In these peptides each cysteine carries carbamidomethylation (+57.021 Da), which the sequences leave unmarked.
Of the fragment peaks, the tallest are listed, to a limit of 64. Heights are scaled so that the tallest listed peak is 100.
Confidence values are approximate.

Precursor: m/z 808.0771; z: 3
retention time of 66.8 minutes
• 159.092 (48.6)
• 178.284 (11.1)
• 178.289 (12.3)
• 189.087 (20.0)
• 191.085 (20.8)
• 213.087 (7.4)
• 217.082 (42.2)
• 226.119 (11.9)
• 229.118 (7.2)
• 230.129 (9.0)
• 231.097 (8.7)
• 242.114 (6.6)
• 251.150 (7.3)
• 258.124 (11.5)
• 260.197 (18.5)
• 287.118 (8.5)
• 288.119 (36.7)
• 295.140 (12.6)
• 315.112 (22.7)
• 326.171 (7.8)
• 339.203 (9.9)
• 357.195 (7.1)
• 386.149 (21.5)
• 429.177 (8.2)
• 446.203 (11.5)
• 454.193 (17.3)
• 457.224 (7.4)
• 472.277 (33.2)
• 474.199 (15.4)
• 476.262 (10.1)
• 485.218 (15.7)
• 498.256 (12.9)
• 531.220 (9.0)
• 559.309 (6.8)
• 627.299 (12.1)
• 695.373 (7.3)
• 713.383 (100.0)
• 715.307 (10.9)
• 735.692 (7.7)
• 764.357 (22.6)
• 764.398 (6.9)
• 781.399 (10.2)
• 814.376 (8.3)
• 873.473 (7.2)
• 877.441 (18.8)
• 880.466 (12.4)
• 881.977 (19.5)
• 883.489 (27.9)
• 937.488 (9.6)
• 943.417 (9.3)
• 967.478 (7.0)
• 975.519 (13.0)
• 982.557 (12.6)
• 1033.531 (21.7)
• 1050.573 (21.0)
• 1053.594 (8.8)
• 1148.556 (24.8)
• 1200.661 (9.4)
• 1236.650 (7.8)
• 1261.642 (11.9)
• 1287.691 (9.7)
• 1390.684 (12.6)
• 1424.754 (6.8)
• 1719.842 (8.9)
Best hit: SEAWWPQLHSFAVGLPGSPDLK
Chance of being right: 99%
Modified residues: none; Molecular formula: C114H164N28O31; Theoretical neutral mass: 2421.2117 Da; Error: -0.9 ppm; Bond coverage: 14 of 21; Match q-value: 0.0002; Protein: Asparagine synthetase B [glutamine-hydrolyzing] (asnB, P22106); Protein positions: 261-282; Protein's organism: Escherichia coli; Measured neutral mass: 2421.209 Da; Order not shown by the fragments: S1-E2, P6-L8, G14-L15, P16-G17, P19-D20, L21-K22
Peak assignments:
- 260.197: y2+
- 472.277: y4+
- 559.309: y5+
- 713.383: y7+
- 357.195: y7++
- 883.489: y9+
- 982.557: y10+
- 1053.594: y11+
- 1200.661: y12+
- 1287.691: y13+
- 1424.754: y14+
- 881.977: y17++
- 217.082: b2+
- 288.119: b3+
- 474.199: b4+
- 695.373: y7-H2O+
- 873.473: y17-NH3++
- 189.087: a2+
- 446.203: a4+
- 213.087: internal-PD
- 226.119: internal-PQ
- 229.118: internal-DL
- 230.129: internal-AW-CO
- 242.114: internal-PGS
- 251.150: internal-LH
- 258.124: internal-AW
- 326.171: internal-PDL
- 339.203: internal-PQL
- 454.193: internal-PGSPD
- 476.262: internal-PQLH
- 159.092: W immonium

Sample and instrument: Sample species: Escherichia coli. The sample: run type: fraction series; strain: K12; material: affinity pull-down eluate from cell lysate; genotype: SPA-tagged nusG; treatment: anti-FLAG pull-down, bait NusG; extract: sulfo-SDA crosslinked tryptic peptides, peptide size exclusion fraction; fraction: SEC fraction 08. Digestion enzyme: trypsin. Instrument = Orbitrap Fusion Lumos.